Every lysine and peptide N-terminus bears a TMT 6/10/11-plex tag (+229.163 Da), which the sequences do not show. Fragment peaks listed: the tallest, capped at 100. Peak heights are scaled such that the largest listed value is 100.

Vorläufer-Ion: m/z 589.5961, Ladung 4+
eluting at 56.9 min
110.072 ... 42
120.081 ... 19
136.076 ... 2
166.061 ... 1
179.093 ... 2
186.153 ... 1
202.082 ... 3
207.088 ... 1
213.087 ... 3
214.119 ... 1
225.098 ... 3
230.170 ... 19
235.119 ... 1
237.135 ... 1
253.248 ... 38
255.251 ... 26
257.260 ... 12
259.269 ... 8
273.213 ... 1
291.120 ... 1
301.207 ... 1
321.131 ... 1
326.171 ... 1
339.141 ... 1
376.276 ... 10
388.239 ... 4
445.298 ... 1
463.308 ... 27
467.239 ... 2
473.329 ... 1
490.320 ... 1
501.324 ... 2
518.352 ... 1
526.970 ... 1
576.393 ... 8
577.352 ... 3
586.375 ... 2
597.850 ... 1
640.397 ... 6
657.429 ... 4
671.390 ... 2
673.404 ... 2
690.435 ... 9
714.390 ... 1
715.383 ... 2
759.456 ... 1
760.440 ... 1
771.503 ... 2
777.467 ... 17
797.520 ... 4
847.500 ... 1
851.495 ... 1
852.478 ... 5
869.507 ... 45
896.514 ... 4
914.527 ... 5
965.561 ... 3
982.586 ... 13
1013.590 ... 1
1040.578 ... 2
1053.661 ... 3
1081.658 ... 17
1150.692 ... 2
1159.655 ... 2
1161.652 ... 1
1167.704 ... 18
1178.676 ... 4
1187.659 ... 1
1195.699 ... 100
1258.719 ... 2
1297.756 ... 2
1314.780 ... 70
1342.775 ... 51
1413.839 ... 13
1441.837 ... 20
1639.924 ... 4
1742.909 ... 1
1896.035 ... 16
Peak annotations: 376.28 y1+, 463.31 y2+, 576.39 y3+, 690.44 y4+, 777.47 y5+, 914.53 y6+, 1013.59 y7+, 301.21 b1+, 388.24 b2+, 501.32 b3+, 657.43 b4+, 869.51 b6+, 982.59 b7+, 1081.66 b8+, 1195.70 b9+, 1342.78 b10+, 1441.84 b11+, 526.97 b12+++, 445.30 y2-H2O+, 673.40 y4-NH3+, 759.46 y5-H2O+, 760.44 y5-NH3+, 896.51 y6-H2O+, 640.40 b4-NH3+, 851.50 b6-H2O+, 852.48 b6-NH3+, 965.56 b7-NH3+, 1178.68 b9-NH3+, 273.21 a1+, 473.33 a3+, 1053.66 a8+, 1167.70 a9+, 1314.78 a10+, 1413.84 a11+, 202.08 internal-SN, 207.09 internal-HS-H2O, 213.09 internal-PD, 214.12 internal-VN, 225.10 internal-HS, 237.14 internal-VH, 321.13 internal-HSN-H2O, 326.17 internal-PDI, 339.14 internal-HSN, 110.07 H immonium, 120.08 F immonium, 230.17 cleaved tag
Peptide: ASIRPDIVNFVHSNISK
How sure: 99%
Modified residues: only the fixed ones
Elemental formula: C100[13C]8H177N27[15N]2O29
Theoretical neutral mass: 2354.3476 Da
Mass error: +3.3 ppm
Intensity explained: 79%
Bond coverage: 15 of 16
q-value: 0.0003
Protein match: 60S ribosomal protein L4 (KIW84_061902, A0A9D4W4E5)
Residues: 34-50
Taxon: Pisum sativum
Measured neutral mass: 2354.355 Da

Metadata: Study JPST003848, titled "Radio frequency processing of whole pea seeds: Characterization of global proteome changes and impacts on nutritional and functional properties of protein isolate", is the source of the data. The sample was sourced from Lathyrus oleraceus subsp. oleraceus. Conditions of this sample: material: seed protein isolate. Proteins were proteolysed with trypsin. Measurements were performed with Q Exactive as the instrument.